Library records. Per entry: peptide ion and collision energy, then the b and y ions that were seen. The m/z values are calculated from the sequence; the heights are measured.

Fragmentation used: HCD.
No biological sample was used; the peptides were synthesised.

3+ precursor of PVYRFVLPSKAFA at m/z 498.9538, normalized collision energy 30
(197.128, 21) = b2 / (237.123, 30) = y2 / (258.650, 7) = b4 2+ / (308.160, 3) = y3 / (310.674, 49) = y6 2+ / (332.184, 43) = b5 2+ / (367.216, 8) = y7 2+ / (381.719, 77) = b6 2+ / (436.255, 13) = y4 / (438.261, 29) = b7 2+ /
(486.787, 5) = b8 2+ / (516.293, 7) = b4 / (523.287, 23) = y5 / (530.303, 2) = b9 2+ / (568.335, 2) = y10 2+ / (620.340, 100) = y6 / (629.869, 13) = b11 2+ / (649.866, 40) = y11 2+ / (663.361, 24) = b5 / (699.401, 27) = y12 2+ /
(733.424, 11) = y7 / (762.430, 73) = b6 / (875.514, 37) = b7 / (979.561, 2) = y9 / (1059.599, 4) = b9

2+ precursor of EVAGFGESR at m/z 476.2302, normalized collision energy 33
(175.119, 6) = y1 / (229.118, 13) = b2 / (262.151, 26) = y2 / (298.145, 8) = y5 2+ / (326.656, 1) = y6 2+ / (391.194, 5) = y3 / (448.215, 64) = y4 / (595.283, 23) = y5 / (652.305, 62) = y6 / (723.342, 100) = y7 /
(822.410, 2) = y8

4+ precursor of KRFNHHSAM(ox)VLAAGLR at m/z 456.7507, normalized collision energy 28
(175.119, 5) = y1 / (208.634, 1) = y4 2+ / (244.153, 2) = y5 2+ / (288.203, 2) = y2 / (300.695, 1) = y6 2+ / (326.839, 4) = b8 3+ / (345.224, 18) = y3 / (375.851, 34) = b9 3+ / (408.873, 5) = b10 3+ / (410.720, 1) = b6 2+ /
(416.262, 35) = y4 / (446.568, 2) = b11 3+ / (454.236, 1) = b7 2+ / (487.299, 100) = y5 / (489.754, 11) = b8 2+ / (563.272, 62) = b9 2+ / (600.383, 9) = y6 / (612.806, 78) = b10 2+ / (669.348, 11) = b11 2+ / (683.374, 1) = b5 /
(699.451, 1) = y7 / (704.867, 4) = b12 2+

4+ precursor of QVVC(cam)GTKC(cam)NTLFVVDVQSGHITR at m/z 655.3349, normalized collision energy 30
(175.119, 16) = y1 / (228.134, 44) = b2 / (263.658, 6) = y4 2+ / (276.167, 18) = y2 / (292.169, 6) = y5 2+ / (327.203, 14) = b3 / (335.685, 9) = y6 2+ / (389.251, 17) = y3 / (399.714, 9) = y7 2+ / (449.249, 35) = y8 2+ /
(487.233, 4) = b4 / (506.762, 40) = y9 2+ / (526.310, 13) = y4 / (544.255, 7) = b5 / (556.296, 84) = y10 2+ / (583.331, 36) = y5 / (605.831, 60) = y11 2+ / (631.305, 12) = b11 2+ / (670.363, 100) = y6 / (679.365, 79) = y12 2+ /
(711.369, 9) = y19 3+ / (735.907, 20) = y13 2+ / (754.373, 7) = b13 2+ / (764.712, 10) = y20 3+ / (773.397, 4) = b7 / (786.431, 5) = y14 2+ / (797.735, 12) = y21 3+ / (798.422, 100) = y7 / (861.421, 9) = b15 2+ / (897.490, 37) = y8 /
(1012.517, 75) = y9 / (1111.585, 52) = y10 / (1210.654, 12) = y11